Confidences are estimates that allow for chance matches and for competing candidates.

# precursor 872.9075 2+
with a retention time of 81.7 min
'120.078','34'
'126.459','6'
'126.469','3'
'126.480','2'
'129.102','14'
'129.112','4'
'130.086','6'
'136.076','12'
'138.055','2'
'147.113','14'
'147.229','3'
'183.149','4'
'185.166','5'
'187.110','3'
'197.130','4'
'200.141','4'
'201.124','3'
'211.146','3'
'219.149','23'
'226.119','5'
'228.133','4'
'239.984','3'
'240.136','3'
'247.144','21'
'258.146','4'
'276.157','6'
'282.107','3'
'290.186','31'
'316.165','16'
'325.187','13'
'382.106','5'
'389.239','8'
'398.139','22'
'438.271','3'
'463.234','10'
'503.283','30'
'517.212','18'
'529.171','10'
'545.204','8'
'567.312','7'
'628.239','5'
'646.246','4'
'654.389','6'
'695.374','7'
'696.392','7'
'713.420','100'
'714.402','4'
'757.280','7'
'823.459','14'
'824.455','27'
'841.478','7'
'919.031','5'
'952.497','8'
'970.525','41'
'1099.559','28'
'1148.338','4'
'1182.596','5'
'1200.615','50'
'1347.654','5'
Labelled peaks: y6 at 713.420, y10 at 1200.615, y8 at 970.525, immonium F at 120.078, y4 at 503.283, y9 at 1099.559, y7-NH3 at 824.455, a2 at 219.149, b3 at 398.139, b2 at 247.144, a4 at 517.212, y1 at 147.113, y1-H2O at 129.102, y7-H2O at 823.459, int PIN at 325.187, b4 at 545.204, y3 at 389.239, y8-H2O at 952.497, int PINLE at 567.312, b6-H2O at 757.280, y6-NH3 at 696.392, y7 at 841.478, y1-NH3 at 130.086, y2 at 276.157, y10-H2O at 1182.596, b5-H2O at 628.239, int QP at 226.119, int IN at 228.133, int IN-CO at 200.141, b5 at 646.246, int PI-CO at 183.149, y2-H2O at 258.146, int PINL at 438.271, int PI at 211.146
Top hit: VFC[Trioxidation]FTEEQPINLEK
Probability: 90%
Next best: none
Mods: trioxidation on C3
Calculated mass: 1743.8026 Da
Mass error: -1.2 ppm
Bond coverage: 11 of 13
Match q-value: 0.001
Protein: Nephrocystin 3-like N-terminal domain-containing protein (SMACR_04673, A0A8S8ZQF2)
Residues: 226-239
Protein's organism: Sordaria macrospora
Neutral mass: 1743.800 Da
Residues the ladder does not order: V1-F2, P9-I10

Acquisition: The biological source of the sample is Sordaria macrospora. Experimental condition: strain: R19027 (wild type); genotype: wild type; genome: PRJNA391581; material: mycelium; time: 7 days; medium: BMM liquid medium; method: trypsin digestion, pH 8. The enzyme used for digestion was trypsin.